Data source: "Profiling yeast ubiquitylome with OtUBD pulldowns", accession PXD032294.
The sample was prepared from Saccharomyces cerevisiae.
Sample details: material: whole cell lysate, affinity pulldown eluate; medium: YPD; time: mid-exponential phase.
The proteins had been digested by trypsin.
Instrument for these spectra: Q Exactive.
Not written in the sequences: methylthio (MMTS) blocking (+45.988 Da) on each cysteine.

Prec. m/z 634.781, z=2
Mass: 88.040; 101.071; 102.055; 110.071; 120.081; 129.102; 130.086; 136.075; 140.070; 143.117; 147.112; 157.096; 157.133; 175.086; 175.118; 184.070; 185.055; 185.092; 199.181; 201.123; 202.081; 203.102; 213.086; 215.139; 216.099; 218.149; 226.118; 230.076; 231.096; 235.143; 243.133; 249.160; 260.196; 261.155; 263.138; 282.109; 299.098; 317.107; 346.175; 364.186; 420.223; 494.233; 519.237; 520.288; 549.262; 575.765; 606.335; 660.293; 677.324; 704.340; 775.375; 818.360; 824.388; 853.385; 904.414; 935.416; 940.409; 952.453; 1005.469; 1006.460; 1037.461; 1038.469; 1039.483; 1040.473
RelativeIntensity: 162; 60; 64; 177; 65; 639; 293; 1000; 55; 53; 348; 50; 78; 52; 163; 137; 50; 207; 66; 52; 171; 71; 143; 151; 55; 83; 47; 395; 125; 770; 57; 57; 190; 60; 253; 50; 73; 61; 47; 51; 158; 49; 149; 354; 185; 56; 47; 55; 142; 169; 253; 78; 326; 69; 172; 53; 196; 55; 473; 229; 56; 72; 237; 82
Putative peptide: NDSQFQEW[+15.9949]AK (prob. 90%)
Modifications: oxidation on W8
Intensity explained: 35%
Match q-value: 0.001
Protein match: Protein PAL1 (PAL1, Q05518)
Protein's organism: Saccharomyces cerevisiae
Neutral mass: 1267.547 Da
Peaks accounted for: immonium D = 88.040 | immonium Q = 101.071 | immonium E = 102.055 | immonium F = 120.081 | y1-H2O = 129.102 | y1-NH3 = 130.086 | y1 = 147.112 | y2-NH3 = 201.123 | a2 = 202.081 | y2 = 218.149 | b2 = 230.076 | b3-H2O = 299.098 | b3 = 317.107 | y3 = 420.223 | y4 = 549.262 | y5-NH3 = 660.293 | y5 = 677.324 | y6 = 824.388 | y7-NH3 = 935.416 | y7 = 952.453 | y8 = 1039.483